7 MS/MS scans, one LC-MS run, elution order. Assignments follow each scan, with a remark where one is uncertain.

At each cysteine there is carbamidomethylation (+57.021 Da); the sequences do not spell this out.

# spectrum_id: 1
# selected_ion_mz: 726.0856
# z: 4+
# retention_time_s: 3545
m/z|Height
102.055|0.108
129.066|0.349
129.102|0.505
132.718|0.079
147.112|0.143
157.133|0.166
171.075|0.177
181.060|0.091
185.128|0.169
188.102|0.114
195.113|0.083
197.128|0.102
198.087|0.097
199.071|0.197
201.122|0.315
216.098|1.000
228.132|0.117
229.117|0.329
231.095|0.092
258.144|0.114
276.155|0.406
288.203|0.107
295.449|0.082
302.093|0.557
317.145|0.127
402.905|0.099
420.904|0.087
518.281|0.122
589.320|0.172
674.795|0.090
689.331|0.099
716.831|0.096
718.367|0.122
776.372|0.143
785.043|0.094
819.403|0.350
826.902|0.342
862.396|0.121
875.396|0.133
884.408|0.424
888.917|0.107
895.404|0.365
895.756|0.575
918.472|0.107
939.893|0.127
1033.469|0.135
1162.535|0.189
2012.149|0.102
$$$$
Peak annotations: [(102.055, "imm. E"), (129.102, "y(1)-H2O"), (147.112, "y(1)"), (157.133, "internal AL-CO"), (185.128, "internal AL"), (188.102, "a(2)"), (198.087, "b(2)-H2O"), (199.071, "b(2)-NH3"), (201.122, "internal VT"), (216.098, "b(2)"), (229.117, "internal LD"), (231.095, "internal TE"), (258.144, "y(2)-H2O"), (276.155, "y(2)"), (317.145, "b(3)"), (518.281, "y(4)"), (589.320, "y(5)"), (674.795, "b(12)^2"), (689.331, "y(12)^2"), (718.367, "y(6)"), (776.372, "y(14)^2"), (785.043, "y(21)^3"), (819.403, "y(7)"), (826.902, "y(15)^2"), (875.396, "b(24)^3"), (884.408, "y(16)^2"), (895.404, "y(24)^3"), (918.472, "y(8)"), (1162.535, "y(10)")]
Best candidate: TNTDDSKQELDTSSSKEDVTEALEEK selected as M+2 - 0.99
Chemical formula: C116H191N31O55
Bonds covered: 15 of 25
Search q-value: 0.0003
Neutral mass: 2900.313 Da (M+2 peak)

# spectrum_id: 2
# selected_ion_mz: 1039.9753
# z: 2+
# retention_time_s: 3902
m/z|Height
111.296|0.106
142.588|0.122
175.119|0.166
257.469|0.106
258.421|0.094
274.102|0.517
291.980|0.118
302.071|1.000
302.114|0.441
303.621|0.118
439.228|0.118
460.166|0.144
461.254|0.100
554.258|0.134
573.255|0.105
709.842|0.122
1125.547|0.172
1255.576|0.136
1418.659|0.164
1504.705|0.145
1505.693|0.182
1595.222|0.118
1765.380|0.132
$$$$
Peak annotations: [(175.119, "y(1)"), (274.102, "b(3)"), (439.228, "y(3)"), (460.166, "b(5)"), (554.258, "y(4)"), (573.255, "b(6)"), (1125.547, "y(9)"), (1504.705, "y(12)"), (1505.693, "b(14)-H2O")]
Best candidate: GESADISYESNEIKDYTR selected as M+2 - 0.90
Chemical formula: C87H133N23O36
Bonds covered: 7 of 17
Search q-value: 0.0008
Neutral mass: 2077.936 Da (M+2 peak)

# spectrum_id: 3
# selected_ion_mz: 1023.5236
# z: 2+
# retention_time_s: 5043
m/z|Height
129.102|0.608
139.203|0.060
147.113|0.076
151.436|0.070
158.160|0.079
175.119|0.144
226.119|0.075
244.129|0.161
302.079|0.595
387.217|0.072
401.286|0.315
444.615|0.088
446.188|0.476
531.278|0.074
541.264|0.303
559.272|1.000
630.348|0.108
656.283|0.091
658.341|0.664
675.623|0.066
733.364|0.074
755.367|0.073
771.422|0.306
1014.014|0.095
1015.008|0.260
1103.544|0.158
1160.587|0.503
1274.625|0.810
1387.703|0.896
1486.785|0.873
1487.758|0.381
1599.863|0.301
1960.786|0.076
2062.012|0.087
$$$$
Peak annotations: [(175.119, "y(1)"), (244.129, "internal DK"), (401.286, "y(3)"), (446.188, "b(4)"), (531.278, "a(5)"), (541.264, "b(5)-H2O"), (559.272, "b(5)"), (630.348, "a(6)"), (658.341, "b(6)"), (771.422, "b(7)"), (1014.014, "p-H2O^2"), (1103.544, "y(9)"), (1160.587, "y(10)"), (1274.625, "y(11)"), (1387.703, "y(12)"), (1486.785, "y(13)"), (1599.863, "y(14)")]
Best candidate: DSDKIVINGTEEEVDLLR selected as M+1 - 0.90
Chemical formula: C86H145N23O34
Bonds covered: 8 of 17
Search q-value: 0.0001
Neutral mass: 2045.033 Da (M+1 peak)

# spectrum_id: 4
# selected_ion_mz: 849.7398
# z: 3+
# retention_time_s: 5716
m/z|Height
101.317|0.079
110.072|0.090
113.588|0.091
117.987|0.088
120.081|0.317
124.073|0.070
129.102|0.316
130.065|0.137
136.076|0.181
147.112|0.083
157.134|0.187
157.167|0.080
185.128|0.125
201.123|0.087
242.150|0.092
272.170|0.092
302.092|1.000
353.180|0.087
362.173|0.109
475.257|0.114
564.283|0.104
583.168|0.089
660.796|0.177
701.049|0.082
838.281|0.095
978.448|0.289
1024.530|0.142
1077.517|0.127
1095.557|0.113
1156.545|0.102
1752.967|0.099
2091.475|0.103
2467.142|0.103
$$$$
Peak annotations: [(120.081, "imm. F"), (129.102, "y(1)-H2O"), (136.076, "imm. Y"), (147.112, "y(1)"), (660.796, "b(11)^2"), (978.448, "b(8)"), (1024.530, "y(9)"), (1077.517, "b(9)"), (1095.557, "y(10)")]
Best candidate: RFEEMEGVVNEMAETNYGLVTK selected as M+1 - 0.90
Chemical formula: C109H172N28O38S2
Bonds covered: 6 of 21
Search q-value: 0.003
Neutral mass: 2546.198 Da (M+1 peak)

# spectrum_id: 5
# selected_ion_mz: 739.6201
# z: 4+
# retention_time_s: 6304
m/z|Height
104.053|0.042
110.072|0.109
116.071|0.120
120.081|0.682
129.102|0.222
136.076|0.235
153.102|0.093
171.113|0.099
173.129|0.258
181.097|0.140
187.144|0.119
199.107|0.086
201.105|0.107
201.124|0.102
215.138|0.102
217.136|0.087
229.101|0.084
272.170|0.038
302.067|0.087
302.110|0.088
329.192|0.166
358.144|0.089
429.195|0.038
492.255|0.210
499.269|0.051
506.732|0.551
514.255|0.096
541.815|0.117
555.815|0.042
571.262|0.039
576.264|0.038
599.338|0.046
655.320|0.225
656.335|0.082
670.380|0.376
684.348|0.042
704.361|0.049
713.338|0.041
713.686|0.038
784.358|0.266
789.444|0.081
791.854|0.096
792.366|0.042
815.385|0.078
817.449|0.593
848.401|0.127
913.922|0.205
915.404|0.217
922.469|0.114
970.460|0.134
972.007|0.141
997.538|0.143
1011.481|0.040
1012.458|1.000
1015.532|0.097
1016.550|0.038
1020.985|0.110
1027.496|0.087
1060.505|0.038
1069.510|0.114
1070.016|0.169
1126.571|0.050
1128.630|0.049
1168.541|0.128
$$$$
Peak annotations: [(104.053, "imm. M"), (110.072, "imm. H"), (120.081, "imm. F"), (136.076, "imm. Y"), (171.113, "internal PT-CO"), (181.097, "internal PT-H2O"), (187.144, "internal TL-CO"), (199.107, "internal PT"), (201.105, "internal PM-CO"), (215.138, "internal TL"), (229.101, "internal PM"), (272.170, "y(2)"), (329.192, "y(3)"), (358.144, "internal PME"), (429.195, "internal EIDA"), (492.255, "y(4)"), (499.269, "b(9)-H2O^2"), (506.732, "y(8)^2"), (555.815, "b(10)-H2O^2"), (576.264, "y(10)-NH3^2"), (599.338, "b(5)"), (655.320, "y(5)"), (670.380, "b(6)"), (713.338, "y(18)^3"), (784.358, "y(6)"), (789.444, "a(7)"), (791.854, "y(13)^2"), (817.449, "b(7)"), (848.401, "y(14)^2"), (913.922, "y(15)^2"), (915.404, "y(7)"), (922.469, "b(16)^2"), (970.460, "y(16)^2"), (972.007, "b(17)^2"), (997.538, "b(9)-H2O"), (1012.458, "y(8)"), (1015.532, "b(9)"), (1020.985, "y(17)^2"), (1060.505, "y(18)-H2O^2"), (1069.510, "y(18)^2"), (1070.016, "y(18)^2 M+1"), (1128.630, "b(10)"), (1168.541, "y(10)")]
Best candidate: KIEIDAFPTLMLYNHGVPMEYYGPR selected as M+1 - 0.99
Chemical formula: C137H204N32O37S2
Bonds covered: 17 of 24
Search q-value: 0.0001
Neutral mass: 2954.451 Da (M+1 peak)

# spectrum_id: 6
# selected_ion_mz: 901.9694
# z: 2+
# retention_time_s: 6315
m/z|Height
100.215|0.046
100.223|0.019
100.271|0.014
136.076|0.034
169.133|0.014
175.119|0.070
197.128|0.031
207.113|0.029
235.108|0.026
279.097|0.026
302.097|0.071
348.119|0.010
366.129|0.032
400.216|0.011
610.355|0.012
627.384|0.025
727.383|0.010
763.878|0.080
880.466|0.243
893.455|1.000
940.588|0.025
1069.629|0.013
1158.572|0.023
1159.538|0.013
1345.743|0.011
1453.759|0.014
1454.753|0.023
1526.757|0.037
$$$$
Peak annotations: [(175.119, "y(1)"), (610.355, "y(5)-NH3"), (627.384, "y(5)"), (893.455, "p-NH3^2"), (940.588, "y(8)"), (1069.629, "y(9)"), (1159.538, "b(9)-NH3"), (1345.743, "y(11)")]
Best candidate: [+43.0058]-REEFEEISIPILER - 0.40
Neutral mass: 1801.924 Da

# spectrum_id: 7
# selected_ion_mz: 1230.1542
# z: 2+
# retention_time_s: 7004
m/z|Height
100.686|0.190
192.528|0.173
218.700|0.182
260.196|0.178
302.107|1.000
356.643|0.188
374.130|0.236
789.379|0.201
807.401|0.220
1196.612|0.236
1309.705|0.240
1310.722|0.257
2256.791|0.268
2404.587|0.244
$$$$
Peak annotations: [(260.196, "y(2)"), (789.379, "b(7)-H2O"), (807.401, "b(7)"), (1196.612, "y(11)"), (1309.705, "y(12)")]
Best candidate: EYTLSNVEVLLAAQLHAESELK selected as M+2 - 0.60
Neutral mass: 2458.294 Da (M+2 peak)

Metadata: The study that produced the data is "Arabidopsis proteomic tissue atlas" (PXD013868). The sample under study is from Arabidopsis thaliana. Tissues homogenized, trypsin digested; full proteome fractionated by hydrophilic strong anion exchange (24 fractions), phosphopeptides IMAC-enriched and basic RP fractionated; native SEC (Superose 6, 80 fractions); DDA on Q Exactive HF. Sample details: strain: Columbia-0; genotype: wild type. Proteolytic enzyme: trypsin. Peptides were fragmented with HCD and the spectra were recorded on Q Exactive HF.